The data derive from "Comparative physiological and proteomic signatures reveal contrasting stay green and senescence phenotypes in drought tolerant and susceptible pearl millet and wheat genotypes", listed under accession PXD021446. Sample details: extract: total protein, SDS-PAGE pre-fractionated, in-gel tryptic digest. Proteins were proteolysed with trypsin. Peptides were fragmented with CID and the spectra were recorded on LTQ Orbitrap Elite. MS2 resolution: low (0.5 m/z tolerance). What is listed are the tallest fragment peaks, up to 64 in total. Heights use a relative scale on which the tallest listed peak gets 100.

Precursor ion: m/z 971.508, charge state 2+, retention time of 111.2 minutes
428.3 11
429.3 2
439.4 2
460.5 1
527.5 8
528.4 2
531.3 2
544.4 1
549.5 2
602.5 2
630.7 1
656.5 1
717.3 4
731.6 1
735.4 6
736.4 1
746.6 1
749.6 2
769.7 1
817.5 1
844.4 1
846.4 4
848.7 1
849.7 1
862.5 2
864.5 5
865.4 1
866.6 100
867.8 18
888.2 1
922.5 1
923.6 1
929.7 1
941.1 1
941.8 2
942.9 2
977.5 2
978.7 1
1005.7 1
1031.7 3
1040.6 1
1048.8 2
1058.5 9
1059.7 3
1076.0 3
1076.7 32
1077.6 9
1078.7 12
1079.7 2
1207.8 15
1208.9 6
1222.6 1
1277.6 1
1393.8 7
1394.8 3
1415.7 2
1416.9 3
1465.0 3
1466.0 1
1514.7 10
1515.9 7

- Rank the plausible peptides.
  1. DSGAFAWEIVPIEVPVGR: near certain

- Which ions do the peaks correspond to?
  y4 at 428.3; y5 at 527.5; y8 at 866.6; y10 at 1078.7; y11 at 1207.8; y12 at 1393.8; y13 at 1465.0; b6 at 549.5; b7 at 735.4; b8 at 864.5; b9 at 977.5; b10 at 1076.7; b14 at 1514.7; b7-H2O at 717.3; b8-H2O at 846.4; b10-H2O at 1058.5; y4 M+1 at 429.3; y5 M+1 at 528.4; b7 M+1 at 736.4; b8 M+1 at 865.4; b10 M+1 at 1077.6; y10 M+1 at 1079.7; y11 M+1 at 1208.9; y12 M+1 at 1394.8; y13 M+1 at 1466.0; b14 M+1 at 1515.9

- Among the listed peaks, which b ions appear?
  b6, b7, b8, b9, b10 and b14.